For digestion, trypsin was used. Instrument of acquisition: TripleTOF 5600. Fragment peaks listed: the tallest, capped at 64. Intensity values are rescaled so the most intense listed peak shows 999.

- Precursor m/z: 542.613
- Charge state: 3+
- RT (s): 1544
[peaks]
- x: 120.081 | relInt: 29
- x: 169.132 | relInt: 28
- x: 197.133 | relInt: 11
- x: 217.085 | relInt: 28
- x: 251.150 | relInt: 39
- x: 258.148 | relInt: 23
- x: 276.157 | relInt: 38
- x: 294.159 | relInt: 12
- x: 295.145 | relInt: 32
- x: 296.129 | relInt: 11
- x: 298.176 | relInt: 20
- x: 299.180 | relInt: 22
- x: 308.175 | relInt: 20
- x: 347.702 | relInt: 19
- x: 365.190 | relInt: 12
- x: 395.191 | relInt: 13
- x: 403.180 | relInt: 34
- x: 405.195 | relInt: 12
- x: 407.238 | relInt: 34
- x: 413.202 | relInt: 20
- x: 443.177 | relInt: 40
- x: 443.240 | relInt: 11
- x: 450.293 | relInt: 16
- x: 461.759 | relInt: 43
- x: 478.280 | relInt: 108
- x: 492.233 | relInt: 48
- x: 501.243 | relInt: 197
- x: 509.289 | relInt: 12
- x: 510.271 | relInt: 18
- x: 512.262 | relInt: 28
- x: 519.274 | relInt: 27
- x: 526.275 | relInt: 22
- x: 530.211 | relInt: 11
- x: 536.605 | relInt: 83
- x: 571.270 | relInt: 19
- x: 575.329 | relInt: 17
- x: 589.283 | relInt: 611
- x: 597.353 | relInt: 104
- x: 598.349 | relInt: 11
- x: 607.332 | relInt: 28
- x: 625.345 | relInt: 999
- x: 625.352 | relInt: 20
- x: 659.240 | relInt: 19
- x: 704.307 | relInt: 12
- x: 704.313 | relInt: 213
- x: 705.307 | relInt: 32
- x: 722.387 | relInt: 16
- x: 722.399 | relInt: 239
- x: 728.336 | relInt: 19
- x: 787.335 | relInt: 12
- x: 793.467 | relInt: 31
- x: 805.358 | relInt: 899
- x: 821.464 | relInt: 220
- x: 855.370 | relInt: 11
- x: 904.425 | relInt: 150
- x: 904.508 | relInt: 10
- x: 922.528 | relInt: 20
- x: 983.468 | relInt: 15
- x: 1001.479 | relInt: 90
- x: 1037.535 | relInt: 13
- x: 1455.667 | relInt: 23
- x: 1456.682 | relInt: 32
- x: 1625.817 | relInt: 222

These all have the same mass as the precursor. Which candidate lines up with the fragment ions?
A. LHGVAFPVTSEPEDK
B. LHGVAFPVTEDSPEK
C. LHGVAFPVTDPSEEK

Select C (LHGVAFPVTDPSEEK).

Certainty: 99%
Identified fragments:
ion	m/z
y2 +EK	276.157
y3 +E	405.195
y4 +S	492.233
y5 +P	589.283
y5 2+	295.145
y6 +D	704.307
y7 +T	805.358
y7 2+	403.180
y8 +V	904.425
y9 +P	1001.479
y9 2+	501.243
b2 +LH	251.150
b3 +G	308.175
b4 +V	407.238
b5 +A	478.280
b6 +F	625.345
b7 +P	722.399
b8 +V	821.464
b9 +T	922.528
b9 2+	461.759
b10 +D	1037.535
b10 2+	519.274
y2-H2O	258.148
y5-H2O	571.270
y7-H2O	787.335
y9-H2O	983.468
b6-H2O	607.332
b9-H2O	904.508
b10-H2O 2+	510.271
a6	597.353
a8	793.467
prec-H2O 3+	536.605
prec	1625.817
internal TD	217.085
internal HGV	294.159
internal PVT	298.176
internal HGVA	365.190
internal PVTD	413.202
internal PSEE	443.177
immonium F	120.081
a6 iso1	598.349